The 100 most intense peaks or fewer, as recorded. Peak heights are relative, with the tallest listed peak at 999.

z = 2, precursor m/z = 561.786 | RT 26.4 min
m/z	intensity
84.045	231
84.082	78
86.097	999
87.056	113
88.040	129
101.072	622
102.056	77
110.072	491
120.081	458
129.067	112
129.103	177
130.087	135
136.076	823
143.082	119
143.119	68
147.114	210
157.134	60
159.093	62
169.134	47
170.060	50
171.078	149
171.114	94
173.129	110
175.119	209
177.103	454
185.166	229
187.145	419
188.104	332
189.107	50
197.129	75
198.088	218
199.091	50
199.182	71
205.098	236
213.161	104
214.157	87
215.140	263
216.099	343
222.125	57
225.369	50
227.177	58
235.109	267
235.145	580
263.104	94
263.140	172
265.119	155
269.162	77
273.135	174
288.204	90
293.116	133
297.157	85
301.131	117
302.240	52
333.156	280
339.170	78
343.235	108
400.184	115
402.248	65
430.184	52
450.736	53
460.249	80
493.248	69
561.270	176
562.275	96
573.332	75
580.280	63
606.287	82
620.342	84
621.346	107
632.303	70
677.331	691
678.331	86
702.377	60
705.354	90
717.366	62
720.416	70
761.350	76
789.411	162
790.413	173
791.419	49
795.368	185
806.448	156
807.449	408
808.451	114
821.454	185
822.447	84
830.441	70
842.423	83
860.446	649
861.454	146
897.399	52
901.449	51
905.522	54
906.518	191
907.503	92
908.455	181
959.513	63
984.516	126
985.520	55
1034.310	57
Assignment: GFQLPSSQMK (confidence 0.99)
Molecular formula: C49H79N13O15S | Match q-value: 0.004 | Protein: Bactericidal permeability-increasing protein (BPI, A0A3Q2KYS2) | Taxon: Equus caballus | Measured neutral mass: 1121.557 Da
Ion assignments: 86.097: imm L/I; 677.331: y_6; 101.072: imm Q; 120.081: imm F; 177.103: a_2; 333.156: b_3; 205.098: b_2; 84.045: imm Q-NH3; 147.114: y_1; 129.103: y_1-H2O; 790.413: y_7; 130.087: y_1-NH3; 400.184: internal PSSQ; 678.331: y_6 13C; 84.082: imm K-NH3; 339.170: y_6++; 493.248: y_4; 580.280: y_5; 717.366: b_7; 450.736: y_8-H2O++; 901.449: y_8-NH3; 791.419: y_7 13C

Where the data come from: Species of origin: Equus caballus. Recorded for this sample: material: airway mucus from bronchoalveolar lavage fluid; extract: Alcian Blue precipitated mucus pellet, FASP tryptic digest. Proteins were proteolysed with trypsin. For these measurements the instrument was Q Exactive HF and fragmentation was done by HCD.